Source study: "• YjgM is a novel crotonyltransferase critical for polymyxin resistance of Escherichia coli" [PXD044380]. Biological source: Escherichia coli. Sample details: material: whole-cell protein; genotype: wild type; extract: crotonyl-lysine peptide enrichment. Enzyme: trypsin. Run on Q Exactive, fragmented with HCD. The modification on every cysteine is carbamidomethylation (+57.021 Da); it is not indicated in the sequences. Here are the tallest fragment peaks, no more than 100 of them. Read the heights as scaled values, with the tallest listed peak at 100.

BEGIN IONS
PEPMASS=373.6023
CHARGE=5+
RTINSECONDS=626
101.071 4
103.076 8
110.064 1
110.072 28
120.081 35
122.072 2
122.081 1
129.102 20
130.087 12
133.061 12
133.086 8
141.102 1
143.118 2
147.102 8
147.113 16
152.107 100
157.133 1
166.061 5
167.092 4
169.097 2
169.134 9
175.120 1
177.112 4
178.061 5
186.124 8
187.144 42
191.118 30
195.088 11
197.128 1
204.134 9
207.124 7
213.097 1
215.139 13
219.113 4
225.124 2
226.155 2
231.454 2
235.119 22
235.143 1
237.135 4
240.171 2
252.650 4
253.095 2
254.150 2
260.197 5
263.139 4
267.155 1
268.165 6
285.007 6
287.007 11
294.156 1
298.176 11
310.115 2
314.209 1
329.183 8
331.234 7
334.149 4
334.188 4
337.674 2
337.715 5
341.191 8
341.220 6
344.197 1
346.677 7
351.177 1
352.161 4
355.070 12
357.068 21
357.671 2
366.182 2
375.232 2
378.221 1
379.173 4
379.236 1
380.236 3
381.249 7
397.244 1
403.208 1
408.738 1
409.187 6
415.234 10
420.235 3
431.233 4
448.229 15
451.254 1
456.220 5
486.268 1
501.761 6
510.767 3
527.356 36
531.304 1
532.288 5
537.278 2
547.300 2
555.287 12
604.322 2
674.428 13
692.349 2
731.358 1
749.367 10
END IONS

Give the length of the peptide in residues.
Residues: 17.

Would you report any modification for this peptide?
Yes, report crotonylation on K2.

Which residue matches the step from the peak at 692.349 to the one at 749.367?
The spacing of 57.018 matches glycine (G), whose residue mass is 57.021.

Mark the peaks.
m/z 110.07: immonium H
m/z 129.10: y1-H2O
m/z 147.11: y1
m/z 555.29: y5
m/z 130.09: y1-NH3
m/z 298.18: b2
m/z 749.37: y7
m/z 204.13: y2
m/z 186.12: y2-H2O
m/z 341.19: y3
m/z 346.68: y6²⁺
m/z 501.76: y10-H2O²⁺
m/z 456.22: y4
m/z 532.29: b4
m/z 510.77: y10²⁺
m/z 337.67: y6-H2O²⁺
m/z 366.18: y7-H2O²⁺
m/z 537.28: y5-H2O
m/z 231.45: y6³⁺
m/z 692.35: y6
m/z 731.36: y7-H2O
m/z 451.25: b8²⁺

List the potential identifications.
TK[Crotonyl]PHVNVGTIGHVDHGK
Confidence in the match: 99%

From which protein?
Elongation factor Tu (tufA, P0A6N3), residues 9 to 25.

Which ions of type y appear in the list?
y1, y2, y3, y4, y5, y6, y7 and y10.